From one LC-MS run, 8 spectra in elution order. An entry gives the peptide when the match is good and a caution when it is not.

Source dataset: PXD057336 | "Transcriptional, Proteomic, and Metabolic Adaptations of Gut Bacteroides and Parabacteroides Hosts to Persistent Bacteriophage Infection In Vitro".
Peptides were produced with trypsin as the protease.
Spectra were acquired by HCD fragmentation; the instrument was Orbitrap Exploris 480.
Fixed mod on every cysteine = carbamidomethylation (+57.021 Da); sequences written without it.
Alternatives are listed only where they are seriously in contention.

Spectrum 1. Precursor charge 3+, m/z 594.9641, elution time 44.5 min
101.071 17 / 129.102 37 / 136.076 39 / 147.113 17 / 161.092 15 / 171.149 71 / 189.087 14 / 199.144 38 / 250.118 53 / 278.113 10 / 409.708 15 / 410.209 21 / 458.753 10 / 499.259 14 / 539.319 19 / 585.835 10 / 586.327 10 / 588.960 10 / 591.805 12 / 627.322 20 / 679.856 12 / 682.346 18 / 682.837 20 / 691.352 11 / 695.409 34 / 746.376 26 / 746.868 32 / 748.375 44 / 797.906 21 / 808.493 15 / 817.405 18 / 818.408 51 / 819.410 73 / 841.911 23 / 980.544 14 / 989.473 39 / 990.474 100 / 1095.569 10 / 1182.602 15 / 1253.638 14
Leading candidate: TSVSFDVDKKDSEAVR - low, 60%
Matched peaks:
748.375: y(13)++
797.906: y(14)++
161.092: a(2)
189.087: b(2)
588.960: p-H2O+++

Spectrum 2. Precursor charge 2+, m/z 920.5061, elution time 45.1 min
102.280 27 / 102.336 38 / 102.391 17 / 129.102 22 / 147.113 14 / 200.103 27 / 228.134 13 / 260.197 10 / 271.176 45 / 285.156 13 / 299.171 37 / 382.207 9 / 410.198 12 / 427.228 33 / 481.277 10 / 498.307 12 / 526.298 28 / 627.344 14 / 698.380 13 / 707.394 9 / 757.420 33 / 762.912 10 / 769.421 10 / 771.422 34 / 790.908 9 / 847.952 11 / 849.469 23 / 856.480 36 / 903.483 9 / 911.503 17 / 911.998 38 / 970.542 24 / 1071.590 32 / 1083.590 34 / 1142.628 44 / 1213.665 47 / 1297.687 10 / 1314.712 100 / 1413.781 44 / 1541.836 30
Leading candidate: AAGVQVTAATGRPGASANIK - very high, 99%
PTMs: none
Chemical formula: C77H134N26O26
Matched peaks:
1314.712: y(14)
1213.665: y(13)
271.176: a(4)
1413.781: y(15)
1142.628: y(12)
911.998: p-NH3++
299.171: b(4)
771.422: y(16)++
1083.590: b(12)
757.420: y(8)
427.228: b(5)
1071.590: y(11)
1541.836: y(16)
526.298: b(6)
200.103: b(3)
970.542: y(10)
849.469: y(18)++
129.102: y(1)-H2O
911.503: p-H2O++
627.344: b(7)
147.113: y(1)
228.134: int. VQ
698.380: b(8)
285.156: int. GVQ
260.197: y(2)
1297.687: y(14)-NH3
762.912: y(16)-NH3++
769.421: b(9)
790.908: b(18)++
707.394: y(15)++

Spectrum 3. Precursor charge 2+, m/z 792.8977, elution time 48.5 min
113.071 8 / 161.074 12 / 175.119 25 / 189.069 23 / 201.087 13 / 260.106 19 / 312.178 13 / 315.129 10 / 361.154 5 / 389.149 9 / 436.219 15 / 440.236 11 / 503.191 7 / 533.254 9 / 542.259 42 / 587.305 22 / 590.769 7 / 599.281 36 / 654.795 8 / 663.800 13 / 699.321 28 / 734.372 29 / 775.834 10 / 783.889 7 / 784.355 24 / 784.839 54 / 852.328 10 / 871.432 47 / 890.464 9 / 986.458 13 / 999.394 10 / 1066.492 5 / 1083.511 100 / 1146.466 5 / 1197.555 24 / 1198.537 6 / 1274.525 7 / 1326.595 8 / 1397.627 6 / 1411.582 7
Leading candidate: KPTDGAAGVVYYTDK - low, 60%
Matched peaks:
440.236: b(10)-NH3++
783.889: p-H2O++
Probable co-eluting peptide: GMAENPDHFFQHR (2+, m/z 793.35): y(1) 175.119, b(2) 189.069, b(3) 260.106, y(2) 312.178, b(4) 389.149, b(5) 503.191, y(4) 587.305, y(5) 734.372, b(8) 852.328, y(6) 871.432, y(7) 986.458, b(9) 999.394, y(8) 1083.511, b(10) 1146.466, y(9) 1197.555, b(11) 1274.525, y(10) 1326.595, y(11) 1397.627, b(12) 1411.582

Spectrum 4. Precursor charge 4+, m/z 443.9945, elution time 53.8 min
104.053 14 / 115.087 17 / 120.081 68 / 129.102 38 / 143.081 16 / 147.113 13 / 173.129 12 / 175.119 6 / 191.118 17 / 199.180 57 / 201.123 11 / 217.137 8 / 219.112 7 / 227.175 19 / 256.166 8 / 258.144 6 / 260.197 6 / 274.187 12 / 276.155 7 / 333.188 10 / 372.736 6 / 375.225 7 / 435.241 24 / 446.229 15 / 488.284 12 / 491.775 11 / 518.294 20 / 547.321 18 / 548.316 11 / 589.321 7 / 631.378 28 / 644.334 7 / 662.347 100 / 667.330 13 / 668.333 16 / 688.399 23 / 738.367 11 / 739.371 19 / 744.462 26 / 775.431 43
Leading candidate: MLEKLNVEEIKPSSR - low, 60%
Matched peaks:
446.229: y(4)
104.053: immonium M
217.137: a(2)
175.119: y(1)

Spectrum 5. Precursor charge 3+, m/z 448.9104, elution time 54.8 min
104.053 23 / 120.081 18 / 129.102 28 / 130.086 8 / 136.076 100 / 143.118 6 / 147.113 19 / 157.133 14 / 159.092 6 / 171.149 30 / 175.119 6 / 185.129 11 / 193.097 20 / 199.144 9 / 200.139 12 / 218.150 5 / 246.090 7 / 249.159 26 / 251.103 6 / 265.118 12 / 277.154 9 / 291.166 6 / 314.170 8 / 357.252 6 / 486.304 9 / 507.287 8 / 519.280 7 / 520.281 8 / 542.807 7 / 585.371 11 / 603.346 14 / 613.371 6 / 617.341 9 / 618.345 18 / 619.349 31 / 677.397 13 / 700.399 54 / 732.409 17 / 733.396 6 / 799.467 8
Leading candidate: MNLASDDLKPIK - high, 90%
PTMs: none
Chemical formula: C58H101N15O19S
Matched peaks:
129.102: y(1)-H2O
104.053: immonium M
147.113: y(1)
130.086: y(1)-NH3
246.090: b(2)
357.252: y(3)
Probable co-eluting peptide: VVDVLTPR (2+, m/z 449.77): y(1) 175.119, b(2) 199.144, b(3) 314.170, y(4) 486.304, y(5) 585.371, y(6) 700.399, y(7) 799.467

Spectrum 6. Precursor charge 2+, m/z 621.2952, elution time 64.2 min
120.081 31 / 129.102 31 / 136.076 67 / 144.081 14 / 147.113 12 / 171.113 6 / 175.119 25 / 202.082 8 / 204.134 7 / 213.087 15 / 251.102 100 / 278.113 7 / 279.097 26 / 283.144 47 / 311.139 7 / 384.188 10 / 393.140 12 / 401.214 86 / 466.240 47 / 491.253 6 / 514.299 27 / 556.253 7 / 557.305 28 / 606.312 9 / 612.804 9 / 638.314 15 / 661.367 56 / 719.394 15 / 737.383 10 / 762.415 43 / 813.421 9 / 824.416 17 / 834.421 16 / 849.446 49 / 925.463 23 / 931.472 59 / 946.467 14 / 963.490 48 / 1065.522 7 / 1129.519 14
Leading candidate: DYNSTFIPER - very high, 99%
PTMs: none
Chemical formula: C55H80N14O19
Matched peaks:
251.102: a(2)
401.214: y(3)
136.076: immonium Y
661.367: y(5)
849.446: y(7)
963.490: y(8)
762.415: y(6)
120.081: immonium F
514.299: y(4)
279.097: b(2)
175.119: y(1)
946.467: y(8)-NH3
393.140: b(3)
384.188: y(3)-NH3
202.082: int. NS
278.113: int. YN
Probable co-eluting peptide: IGM[Oxidation]TSVFSAEGK (2+, m/z 621.81): y(1) 147.113, b(2) 171.113, y(2) 204.134, y(6) 638.314, y(7) 737.383, y(8) 824.416, y(9) 925.463, y(11) 1129.519

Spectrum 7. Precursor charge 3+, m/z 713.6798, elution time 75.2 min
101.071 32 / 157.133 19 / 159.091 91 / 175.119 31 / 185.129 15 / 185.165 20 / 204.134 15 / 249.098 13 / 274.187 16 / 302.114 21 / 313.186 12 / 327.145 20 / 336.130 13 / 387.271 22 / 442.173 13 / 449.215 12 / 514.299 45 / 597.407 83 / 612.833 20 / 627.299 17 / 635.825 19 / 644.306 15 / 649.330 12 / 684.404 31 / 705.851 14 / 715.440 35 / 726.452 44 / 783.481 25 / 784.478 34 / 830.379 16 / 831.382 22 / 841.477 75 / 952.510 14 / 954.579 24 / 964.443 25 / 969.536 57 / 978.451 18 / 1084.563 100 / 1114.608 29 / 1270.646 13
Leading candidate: VLDVCDALEKGDYETVGQK - low, 60%
Matched peaks:
514.299: y(5)-H2O
101.071: immonium Q
185.165: a(2)
978.451: y(9)-H2O
627.299: y(11)++

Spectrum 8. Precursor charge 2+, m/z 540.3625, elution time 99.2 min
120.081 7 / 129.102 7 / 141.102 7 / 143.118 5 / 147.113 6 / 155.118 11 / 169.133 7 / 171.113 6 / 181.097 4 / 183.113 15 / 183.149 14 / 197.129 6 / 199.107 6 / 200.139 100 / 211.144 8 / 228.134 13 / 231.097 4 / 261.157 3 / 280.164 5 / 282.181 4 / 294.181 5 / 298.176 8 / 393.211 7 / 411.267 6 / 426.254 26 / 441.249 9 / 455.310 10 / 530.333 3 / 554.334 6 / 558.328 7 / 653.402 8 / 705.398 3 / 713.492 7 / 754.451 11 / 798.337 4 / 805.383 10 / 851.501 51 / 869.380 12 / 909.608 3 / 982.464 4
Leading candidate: GIPVILLLNK - high, 90%
PTMs: none
Chemical formula: C52H94N12O12
Matched peaks:
455.310: y(8)++
129.102: y(1)-H2O
713.492: y(6)
147.113: y(1)
171.113: b(2)
143.118: a(2)
261.157: y(2)
909.608: y(8)
Probable co-eluting peptide: NIPTVLFFK (2+, m/z 539.82): b(2) 228.134, y(2) 294.181, y(3) 441.249, y(4) 554.334, y(5) 653.402, y(6) 754.451, y(7) 851.501